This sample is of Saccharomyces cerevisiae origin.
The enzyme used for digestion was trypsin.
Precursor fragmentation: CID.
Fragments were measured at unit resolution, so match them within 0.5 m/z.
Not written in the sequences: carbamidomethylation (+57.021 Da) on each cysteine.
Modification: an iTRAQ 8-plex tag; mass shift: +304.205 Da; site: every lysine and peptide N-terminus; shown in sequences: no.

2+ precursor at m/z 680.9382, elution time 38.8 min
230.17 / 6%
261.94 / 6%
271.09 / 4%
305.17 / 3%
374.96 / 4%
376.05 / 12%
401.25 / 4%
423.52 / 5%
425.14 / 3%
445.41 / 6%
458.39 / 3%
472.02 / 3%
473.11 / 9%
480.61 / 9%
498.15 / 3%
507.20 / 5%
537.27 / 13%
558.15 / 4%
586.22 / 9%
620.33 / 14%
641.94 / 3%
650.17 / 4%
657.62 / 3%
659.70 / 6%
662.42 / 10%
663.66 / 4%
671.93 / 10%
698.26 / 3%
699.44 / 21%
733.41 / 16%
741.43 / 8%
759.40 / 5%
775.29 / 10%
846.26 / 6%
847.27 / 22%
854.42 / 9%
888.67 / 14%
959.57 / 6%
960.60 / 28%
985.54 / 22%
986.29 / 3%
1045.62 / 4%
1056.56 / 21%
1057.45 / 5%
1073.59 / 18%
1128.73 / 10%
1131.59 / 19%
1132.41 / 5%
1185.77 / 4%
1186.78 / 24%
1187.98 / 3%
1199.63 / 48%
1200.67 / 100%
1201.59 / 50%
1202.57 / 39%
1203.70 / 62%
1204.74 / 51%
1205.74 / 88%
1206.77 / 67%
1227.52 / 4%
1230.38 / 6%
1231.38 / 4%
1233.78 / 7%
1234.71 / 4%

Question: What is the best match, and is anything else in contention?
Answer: AMLINLILR
Confidence: confident, 99%
Next best: none

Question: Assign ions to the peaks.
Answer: 960.60 = b6, 1186.78 = b8, 985.54 = y8, 1056.56 = b7-NH3, 1073.59 = b7, 733.41 = b4, 620.33 = b3, 376.05 = b1, 671.93 = prec-H2O^2, 854.42 = y7, 741.43 = y6, 1057.45 = b7-NH3 isotope, 507.20 = b2, 1045.62 = a7, 401.25 = y3, 271.09 = y2-NH3, 1187.98 = b8 isotope

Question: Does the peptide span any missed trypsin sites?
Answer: None were missed.

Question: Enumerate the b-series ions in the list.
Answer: b1, b2, b3, b4, b6, b7 and b8.